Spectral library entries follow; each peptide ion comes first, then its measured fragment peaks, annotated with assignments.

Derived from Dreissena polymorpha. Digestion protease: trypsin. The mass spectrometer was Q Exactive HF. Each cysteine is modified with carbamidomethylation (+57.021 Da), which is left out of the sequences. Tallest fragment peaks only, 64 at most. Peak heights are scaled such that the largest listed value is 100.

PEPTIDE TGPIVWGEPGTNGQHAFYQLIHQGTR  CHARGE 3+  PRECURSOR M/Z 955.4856
	204.087 / 100
	211.144 / 25 int PI
	240.170 / 6
	256.129 / 39 b_3
	262.085 / 17
	268.165 / 14 int GPI
	289.161 / 6
	310.212 / 13 int PIV
	333.187 / 24 y_3
	341.218 / 58 a_4
	351.202 / 15 b_4-18
	366.137 / 7
	369.212 / 38 b_4
	385.256 / 29
	440.290 / 24 a_5
	450.267 / 14 b_5-18
	461.245 / 19 y_4
	468.280 / 25 b_5
	598.306 / 40 y_5
	599.297 / 6
	599.396 / 8
	636.347 / 7 b_6-18
	711.390 / 16 b_7
	752.402 / 16
	752.903 / 16
	763.344 / 8
	824.474 / 7 y_7
	853.939 / 20
	854.447 / 29
	1004.499 / 14 y_18-17^2
	1004.993 / 21 y_18-17^2 iso1
	1013.006 / 78 y_18^2
	1067.459 / 7
	1069.013 / 7 b_20-17^2
	1074.516 / 19
	1075.513 / 23
	1077.524 / 6 b_20^2
	1097.526 / 6 y_20-17^2
	1106.046 / 29 y_20^2
	1115.598 / 22 y_9
	1134.552 / 7
	1138.503 / 8
	1146.560 / 6
	1190.550 / 17 y_21-17^2
	1199.079 / 36 y_21^2
	1202.573 / 20 b_22^2
	1203.585 / 30
	1248.590 / 16 y_22^2
	1249.117 / 8
	1262.655 / 37 y_10
	1310.547 / 8
	1329.669 / 19
	1330.652 / 24
	1333.683 / 27 y_11
	1334.703 / 15
	1423.615 / 15
	1431.698 / 5
	1470.765 / 18 y_12
	1471.757 / 19 y_12 iso1
	1503.798 / 18
	1586.805 / 5
	1656.804 / 7
	1688.829 / 7
	1706.875 / 55
How sure: fairly confident, 90%

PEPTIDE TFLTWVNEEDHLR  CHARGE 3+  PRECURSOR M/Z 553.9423
	120.081 / 22 F immonium
	129.066 / 5
	129.102 / 1
	130.065 / 6
	132.081 / 7
	136.076 / 42
	142.122 / 2
	147.113 / 1
	158.096 / 4
	159.092 / 34 W immonium
	170.061 / 1
	175.119 / 10 y_1
	176.107 / 6
	177.102 / 4
	186.128 / 3
	187.087 / 7
	187.144 / 5 int LT-28
	199.181 / 1
	215.140 / 5 int LT
	221.128 / 100 a_2
	233.165 / 3
	241.134 / 6
	249.124 / 25 b_2
	249.160 / 38
	258.160 / 10 int WV-28
	260.139 / 17 int TW-28
	270.124 / 3 int TW-18
	277.155 / 11
	286.155 / 3 int WV
	288.134 / 16 int TW
	288.203 / 5 y_2
	298.119 / 1
	347.228 / 6
	362.207 / 1 b_3
	371.193 / 4
	383.210 / 5
	425.262 / 20 y_3
	440.212 / 1
	456.712 / 3 y_7^2
	460.316 / 2
	506.249 / 3 y_8^2
	540.286 / 7 y_4
	571.340 / 1
	582.258 / 1
	588.370 / 5
	590.775 / 3 y_9-17^2
	599.283 / 3 y_9^2
	669.330 / 10 y_5
	670.343 / 2
	699.404 / 1
	717.413 / 9
	780.365 / 3 y_6-18
	798.375 / 10 y_6
	830.497 / 28
	894.403 / 3 y_7-18
	895.388 / 7 y_7-17
	912.417 / 37 y_7
	923.382 / 1
	943.585 / 5
	993.478 / 1 y_8-18
	994.456 / 4 y_8-17
	1011.484 / 29 y_8
	1022.444 / 2
	1197.559 / 5 y_9
How sure: confident, 99%